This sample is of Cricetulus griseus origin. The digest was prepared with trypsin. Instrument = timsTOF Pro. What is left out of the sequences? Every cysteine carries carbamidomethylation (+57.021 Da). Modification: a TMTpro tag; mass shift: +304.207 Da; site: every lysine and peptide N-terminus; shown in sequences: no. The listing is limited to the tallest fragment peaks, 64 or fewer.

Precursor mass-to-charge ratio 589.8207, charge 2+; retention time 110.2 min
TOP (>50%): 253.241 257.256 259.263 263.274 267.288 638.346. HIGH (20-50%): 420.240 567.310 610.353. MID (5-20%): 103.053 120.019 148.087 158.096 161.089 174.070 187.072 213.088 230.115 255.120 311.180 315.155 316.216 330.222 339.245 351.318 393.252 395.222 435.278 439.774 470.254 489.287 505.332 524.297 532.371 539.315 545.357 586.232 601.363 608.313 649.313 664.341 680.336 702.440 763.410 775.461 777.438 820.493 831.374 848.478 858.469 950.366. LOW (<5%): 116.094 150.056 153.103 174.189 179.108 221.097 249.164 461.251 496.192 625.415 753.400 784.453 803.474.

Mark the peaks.
230.12 = y2 | 420.24 = b1 | 567.31 = b2 | 638.35 = b3 | 848.48 = b5 | 213.09 = y2-NH3 | 539.32 = a2 | 610.35 = a3 | 820.49 = a5

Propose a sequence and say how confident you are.
DFAPLTPN, 95%